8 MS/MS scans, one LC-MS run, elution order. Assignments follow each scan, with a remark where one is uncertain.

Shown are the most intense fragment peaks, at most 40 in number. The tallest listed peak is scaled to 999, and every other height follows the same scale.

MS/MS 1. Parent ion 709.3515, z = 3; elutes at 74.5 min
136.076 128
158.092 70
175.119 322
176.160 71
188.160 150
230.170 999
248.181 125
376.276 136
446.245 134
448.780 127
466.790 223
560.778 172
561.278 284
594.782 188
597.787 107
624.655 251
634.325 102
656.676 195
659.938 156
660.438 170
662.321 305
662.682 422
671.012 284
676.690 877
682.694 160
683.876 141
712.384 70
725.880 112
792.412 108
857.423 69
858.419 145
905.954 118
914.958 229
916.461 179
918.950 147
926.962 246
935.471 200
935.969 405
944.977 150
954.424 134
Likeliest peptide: (tmt)-SESEYERK(tmt)PS(ph)YGR (confidence 90%)
Calculated mass: 2125.0247 Da; Mass error: +3.7 ppm; Bond coverage: 4 of 12; Source protein: Uncharacterized protein At5g39570 (At5g39570, Q9FKA5)
Ion assignments:
m/z 175.12: y1
m/z 446.25: b2
m/z 662.32: b4
m/z 954.42: b6
m/z 158.09: y1-NH3
m/z 561.28: y5-H3PO4
m/z 683.88: y9-H3PO4^2
m/z 725.88: b8-NH3^2
m/z 857.42: b10-H2O^2
m/z 634.33: a4
m/z 676.69: precursor-H3PO4^3
m/z 136.08: imm Y
m/z 230.17: whole tag

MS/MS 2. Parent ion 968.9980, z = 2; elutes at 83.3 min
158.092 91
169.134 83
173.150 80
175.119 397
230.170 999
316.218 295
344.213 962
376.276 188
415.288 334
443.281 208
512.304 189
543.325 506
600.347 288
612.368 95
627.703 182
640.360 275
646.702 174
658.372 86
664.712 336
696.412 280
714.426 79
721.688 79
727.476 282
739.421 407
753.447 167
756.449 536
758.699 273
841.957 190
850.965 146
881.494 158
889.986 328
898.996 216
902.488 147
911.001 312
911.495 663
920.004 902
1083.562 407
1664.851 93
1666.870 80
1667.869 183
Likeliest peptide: (tmt)-NVS(ph)GALQSDGRPVATR (confidence 80%); alternatively (tmt)-NVSGALQS(ph)DGRPVATR (confidence 20%)
The site of the modification is ambiguous.
Ion assignments (best match):
m/z 175.12: y1
m/z 543.33: y5
m/z 756.45: y7
m/z 344.21: b1
m/z 443.28: b2
m/z 158.09: y1-NH3
m/z 739.42: y7-NH3
m/z 512.30: b3-H3PO4
m/z 640.36: b5-H3PO4
m/z 753.45: b6-H3PO4
m/z 1083.56: b9-H3PO4
m/z 316.22: a1
m/z 415.29: a2
m/z 920.00: precursor-H3PO4^2
m/z 230.17: whole tag

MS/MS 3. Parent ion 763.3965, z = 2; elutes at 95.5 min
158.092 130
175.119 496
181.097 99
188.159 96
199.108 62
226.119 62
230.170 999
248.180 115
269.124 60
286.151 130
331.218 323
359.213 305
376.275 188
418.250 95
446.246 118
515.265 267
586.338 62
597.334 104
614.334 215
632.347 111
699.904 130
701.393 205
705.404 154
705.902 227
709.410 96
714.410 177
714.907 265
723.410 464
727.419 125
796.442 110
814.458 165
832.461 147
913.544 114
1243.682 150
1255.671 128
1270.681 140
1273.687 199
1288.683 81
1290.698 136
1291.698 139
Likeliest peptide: (tmt)-ESS(ph)VLSPTLQR (confidence 98%)
Calculated mass: 1524.7752 Da; Mass error: +2.1 ppm; Bond coverage: 5 of 10
Ion assignments:
m/z 175.12: y1
m/z 701.39: y6
m/z 913.54: y8
m/z 359.21: b1
m/z 446.25: b2
m/z 158.09: y1-NH3
m/z 286.15: y2-NH3
m/z 597.33: y5-NH3
m/z 515.27: b3-H3PO4
m/z 614.33: b4-H3PO4
m/z 727.42: b5-H3PO4
m/z 814.46: b6-H3PO4
m/z 331.22: a1
m/z 418.25: a2
m/z 714.41: precursor-H3PO4^2
m/z 181.10: int PT-H2O
m/z 199.11: int PT
m/z 230.17: whole tag
m/z 714.91: precursor-H3PO4^2 13C

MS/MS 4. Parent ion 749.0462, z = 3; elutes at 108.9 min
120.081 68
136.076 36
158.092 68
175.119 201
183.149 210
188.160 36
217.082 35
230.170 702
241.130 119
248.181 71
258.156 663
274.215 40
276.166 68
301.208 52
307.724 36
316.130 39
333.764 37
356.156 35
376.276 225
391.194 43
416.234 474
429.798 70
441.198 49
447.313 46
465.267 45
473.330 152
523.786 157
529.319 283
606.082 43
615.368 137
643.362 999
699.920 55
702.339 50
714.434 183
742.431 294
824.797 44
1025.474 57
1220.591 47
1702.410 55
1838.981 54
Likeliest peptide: (tmt)-ADLNVPLDDNQTITDDTR (confidence 90%)
Calculated mass: 2244.1073 Da; Mass error: +4.2 ppm; Bond coverage: 8 of 17; Source protein: Phosphoglycerate kinase 1, chloroplastic (PGK1, Q9LD57)
Ion assignments:
m/z 175.12: y1
m/z 276.17: y2
m/z 391.19: y3
m/z 301.21: b1
m/z 416.23: b2
m/z 529.32: b3
m/z 643.36: b4
m/z 742.43: b5
m/z 158.09: y1-NH3
m/z 258.16: y2-H2O
m/z 702.34: y6-H2O
m/z 615.37: a4
m/z 714.43: a5
m/z 217.08: int TD
m/z 441.20: int PLDD
m/z 230.17: whole tag

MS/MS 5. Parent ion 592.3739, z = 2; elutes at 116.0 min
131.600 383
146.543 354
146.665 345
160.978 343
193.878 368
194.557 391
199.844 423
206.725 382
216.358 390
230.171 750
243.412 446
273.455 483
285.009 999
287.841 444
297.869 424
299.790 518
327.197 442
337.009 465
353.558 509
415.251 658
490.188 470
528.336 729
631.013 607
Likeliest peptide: (tmt)-QGIPLITGR (confidence 90%)
Calculated mass: 1182.7287 Da; Mass error: +3.8 ppm; Bond coverage: 2 of 8; Source protein: Cytochrome b559 subunit alpha (psbE, P56779)
Ion assignments:
m/z 415.25: b2
m/z 528.34: b3
m/z 230.17: whole tag

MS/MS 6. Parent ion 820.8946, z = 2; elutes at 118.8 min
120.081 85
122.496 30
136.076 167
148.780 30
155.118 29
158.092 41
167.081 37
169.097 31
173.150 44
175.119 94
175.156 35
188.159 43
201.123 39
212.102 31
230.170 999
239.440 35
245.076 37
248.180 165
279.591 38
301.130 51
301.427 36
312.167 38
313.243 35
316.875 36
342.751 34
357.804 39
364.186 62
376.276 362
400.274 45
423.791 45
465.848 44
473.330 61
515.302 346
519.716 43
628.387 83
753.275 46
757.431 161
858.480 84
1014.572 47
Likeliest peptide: (tmt)-GLDIETPSHYT(ph)V (confidence 65%); alternatively (tmt)-GLDIETPS(ph)HYTV (confidence 30%)
The site of the modification is ambiguous.
Ion assignments (best match):
m/z 400.27: b2
m/z 515.30: b3
m/z 628.39: b4
m/z 757.43: b5
m/z 858.48: b6
m/z 201.12: y2-H3PO4
m/z 364.19: y3-H3PO4
m/z 136.08: imm Y
m/z 230.17: whole tag

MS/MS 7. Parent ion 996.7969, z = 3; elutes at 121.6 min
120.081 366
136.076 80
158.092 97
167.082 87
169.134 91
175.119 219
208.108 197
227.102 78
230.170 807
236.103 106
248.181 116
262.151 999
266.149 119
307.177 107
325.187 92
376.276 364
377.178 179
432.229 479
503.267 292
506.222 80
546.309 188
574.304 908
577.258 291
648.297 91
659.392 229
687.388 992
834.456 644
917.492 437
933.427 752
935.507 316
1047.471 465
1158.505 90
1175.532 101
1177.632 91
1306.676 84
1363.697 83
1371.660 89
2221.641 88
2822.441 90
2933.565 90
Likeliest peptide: (tmt)-SDAALFTLEEGSS(ph)PVQNPSTAAEDSR (confidence 85%); alternatively (tmt)-SDAALFTLEEGS(ph)SPVQNPSTAAEDSR (confidence 15%)
The site of the modification is ambiguous.
Calculated mass: 2987.3600 Da; Mass error: +3.0 ppm; Bond coverage: 19 of 25
Ion assignments (best match):
m/z 175.12: y1
m/z 262.15: y2
m/z 377.18: y3
m/z 506.22: y4
m/z 577.26: y5
m/z 648.30: y6
m/z 933.43: y9
m/z 1047.47: y10
m/z 1175.53: y11
m/z 1371.66: y13
m/z 432.23: b2
m/z 503.27: b3
m/z 574.30: b4
m/z 687.39: b5
m/z 834.46: b6
m/z 935.51: b7
m/z 1177.63: b9
m/z 1306.68: b10
m/z 1363.70: b11
m/z 158.09: y1-NH3
m/z 1158.51: y11-NH3
m/z 917.49: b7-H2O
m/z 546.31: a4
m/z 659.39: a5
m/z 325.19: int PVQ
m/z 120.08: imm F
m/z 230.17: whole tag

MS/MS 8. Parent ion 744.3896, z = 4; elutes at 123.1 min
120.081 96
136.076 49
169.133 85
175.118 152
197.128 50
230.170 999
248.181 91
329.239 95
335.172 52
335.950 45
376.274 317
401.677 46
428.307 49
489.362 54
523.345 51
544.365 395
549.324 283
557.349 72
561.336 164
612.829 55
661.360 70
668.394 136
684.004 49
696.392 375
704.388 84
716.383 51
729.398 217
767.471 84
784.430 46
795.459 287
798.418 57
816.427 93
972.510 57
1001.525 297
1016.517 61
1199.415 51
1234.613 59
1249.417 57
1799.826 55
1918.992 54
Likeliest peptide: (tmt)-VVEGDSAEEDENK(tmt)LPVEDIVSSR (confidence 90%)
Calculated mass: 2973.5184 Da; Mass error: +3.6 ppm; Bond coverage: 9 of 22
Ion assignments:
m/z 175.12: y1
m/z 561.34: y5
m/z 1001.53: y9
m/z 329.24: b1
m/z 428.31: b2
m/z 557.35: b3
m/z 729.40: b5
m/z 816.43: b6
m/z 1016.52: b8
m/z 798.42: b6-H2O
m/z 230.17: whole tag

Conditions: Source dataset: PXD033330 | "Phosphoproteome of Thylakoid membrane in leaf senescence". Source species: Arabidopsis thaliana. The study asks how the thylakoid kinase STN7 affects leaf senescence in Arabidopsis. Thylakoid membrane proteomes and phosphoproteomes from wild type and stn7 mutant leaves across senescence were compared using 6-plex TMT labelling, with all conditions mixed in each run. Recorded for this sample: material: leaf thylakoid membrane; extract: phosphopeptides (Fe3+-NTA IMAC enrichment); fraction: 03. Proteolytic enzyme: trypsin. Tandem mass spectra were obtained on Q Exactive.